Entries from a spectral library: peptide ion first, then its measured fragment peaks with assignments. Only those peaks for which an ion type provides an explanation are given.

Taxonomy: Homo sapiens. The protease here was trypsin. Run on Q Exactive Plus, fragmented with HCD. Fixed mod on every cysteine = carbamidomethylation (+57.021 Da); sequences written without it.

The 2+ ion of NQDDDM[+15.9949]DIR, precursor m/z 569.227
(288.203; 100) <y2>
(175.119; 56) <y1>
(831.348; 37) <y7-CH4SO>
(716.320; 26) <y6-CH4SO>
(226.082; 24) <b2-NH3>
(112.087; 18) <immonium R-NH3>
(895.341; 17) <y7>
(780.316; 15) <y6>
(665.291; 12) <y5>
(243.110; 11) <b2>
(101.071; 11) <immonium Q>
(486.267; 10) <y4-CH4SO>
Posterior probability: 99%

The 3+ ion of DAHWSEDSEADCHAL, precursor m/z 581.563
(110.071; 100) <immonium H>
(324.129; 78) <b3>
(102.055; 65) <immonium E>
(686.291; 53) <y6>
(615.255; 38) <y5>
(484.160; 37) <int ADCH>
(500.226; 32) <y4>
(340.197; 31) <y3>
(510.211; 31) <b4>
(841.309; 29) <b7>
(298.097; 28) <int CH>
(199.071; 25) <int SE-H2O>
(597.239; 24) <b5>
(910.329; 22) <b8-H2O>
(217.081; 22) <int SE>
(413.123; 22) <int DCH>
(209.103; 22) <int AH>
(708.270; 17) <b6-H2O>
(306.119; 16) <b3-H2O>
(726.284; 16) <b6>
(189.086; 15) <int SE-CO>
(369.134; 15) <int CHA>
(928.337; 14) <b8>
Posterior probability: 99%